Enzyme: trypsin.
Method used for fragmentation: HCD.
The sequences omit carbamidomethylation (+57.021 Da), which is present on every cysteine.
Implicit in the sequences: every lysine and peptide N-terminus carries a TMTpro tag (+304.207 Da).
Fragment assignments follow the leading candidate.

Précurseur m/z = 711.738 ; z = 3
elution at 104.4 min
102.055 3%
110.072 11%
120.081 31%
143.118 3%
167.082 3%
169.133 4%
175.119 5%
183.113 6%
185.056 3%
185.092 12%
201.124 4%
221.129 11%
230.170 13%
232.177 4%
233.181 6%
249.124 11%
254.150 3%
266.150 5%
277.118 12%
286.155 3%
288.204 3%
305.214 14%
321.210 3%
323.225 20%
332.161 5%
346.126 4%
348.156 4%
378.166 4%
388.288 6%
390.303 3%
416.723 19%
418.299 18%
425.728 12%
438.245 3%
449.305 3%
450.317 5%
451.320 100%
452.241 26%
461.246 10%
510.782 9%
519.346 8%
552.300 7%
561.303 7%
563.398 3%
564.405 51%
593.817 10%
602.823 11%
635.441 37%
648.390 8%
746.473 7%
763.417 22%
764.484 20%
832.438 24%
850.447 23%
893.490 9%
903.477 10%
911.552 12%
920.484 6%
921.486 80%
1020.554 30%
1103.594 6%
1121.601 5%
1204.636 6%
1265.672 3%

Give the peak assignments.
y1 (451.32), y2 (564.41), y3 (635.44), y4 (764.48), y5 (911.55), b1 (418.30), b2 (519.35), b3 (648.39), b4 (763.42), b5 (850.45), b6 (921.49), b7 (1020.55), b8 (1121.60), y4-18 (746.47), b5-18 (832.44), b6-18 (903.48), b8-18 (1103.59), b9-18 (1204.64), a1 (390.30), a6 (893.49), internal VT-18 (183.11), internal VT (201.12), internal TF-28 (221.13), internal TF (249.12), internal FE (277.12), internal TED (346.13), internal FEA (348.16), internal TFE (378.17), immonium E (102.06), immonium F (120.08), intact tag (305.21)

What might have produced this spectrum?
ITEDSAVTTFEALK, 0.99

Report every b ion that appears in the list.
b1, b2, b3, b4, b5, b6, b7 and b8.

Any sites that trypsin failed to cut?
Missed cleavages: none.

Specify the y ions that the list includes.
y1, y2, y3, y4 and y5.